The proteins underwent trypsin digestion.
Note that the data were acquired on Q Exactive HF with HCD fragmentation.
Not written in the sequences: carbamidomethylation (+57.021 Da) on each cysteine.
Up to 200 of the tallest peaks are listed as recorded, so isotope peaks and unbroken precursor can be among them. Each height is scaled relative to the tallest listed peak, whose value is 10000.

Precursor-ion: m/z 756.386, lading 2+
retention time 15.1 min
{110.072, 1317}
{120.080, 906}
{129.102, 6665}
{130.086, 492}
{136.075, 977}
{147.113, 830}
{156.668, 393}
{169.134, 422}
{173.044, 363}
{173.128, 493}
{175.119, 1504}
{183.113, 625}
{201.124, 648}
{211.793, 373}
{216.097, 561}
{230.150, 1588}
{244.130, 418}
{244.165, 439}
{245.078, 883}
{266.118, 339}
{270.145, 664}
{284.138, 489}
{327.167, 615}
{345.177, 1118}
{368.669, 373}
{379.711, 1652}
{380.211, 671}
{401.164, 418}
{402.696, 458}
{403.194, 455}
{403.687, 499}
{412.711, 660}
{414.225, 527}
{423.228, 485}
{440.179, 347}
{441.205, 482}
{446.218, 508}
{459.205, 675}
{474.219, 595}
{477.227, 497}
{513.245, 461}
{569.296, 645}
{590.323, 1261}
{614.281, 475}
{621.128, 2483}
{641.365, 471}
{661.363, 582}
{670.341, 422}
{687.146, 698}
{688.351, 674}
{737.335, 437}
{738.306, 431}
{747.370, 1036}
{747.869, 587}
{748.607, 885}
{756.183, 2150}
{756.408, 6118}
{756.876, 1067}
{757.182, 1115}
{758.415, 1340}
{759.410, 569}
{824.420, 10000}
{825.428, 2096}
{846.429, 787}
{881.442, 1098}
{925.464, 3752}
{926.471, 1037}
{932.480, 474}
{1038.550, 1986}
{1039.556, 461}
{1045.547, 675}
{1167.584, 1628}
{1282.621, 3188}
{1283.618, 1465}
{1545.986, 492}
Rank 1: TKDELTPLHCAAR
ID confidence: 0.99
Molecular formula: C63H106N20O21S
Calculated monoisotopic mass: 1510.7562 Da
Explained intensity: 44%
Cleavages seen: 8 of 12
Neutral mass: 1510.757 Da
Stretches of unproven order: T1-K2, P7-L8, C10-A12
Marked peaks:
m/z 110.072: immonium H
m/z 175.119: y1
m/z 230.150: b2
m/z 244.130: internal KD
m/z 245.078: internal DE
m/z 327.167: b3-H2O
m/z 345.177: b3
m/z 412.711: y7++
m/z 459.205: internal DELT
m/z 474.219: b4
m/z 477.227: y4
m/z 569.296: b5-H2O
m/z 614.281: y5
m/z 670.341: b6-H2O
m/z 688.351: b6
m/z 824.420: y7
m/z 825.428: y7 M+1
m/z 925.464: y8
m/z 926.471: y8 M+1
m/z 1038.550: y9
m/z 1039.556: y9 M+1
m/z 1167.584: y10
m/z 1282.621: y11
m/z 1283.618: y11 M+1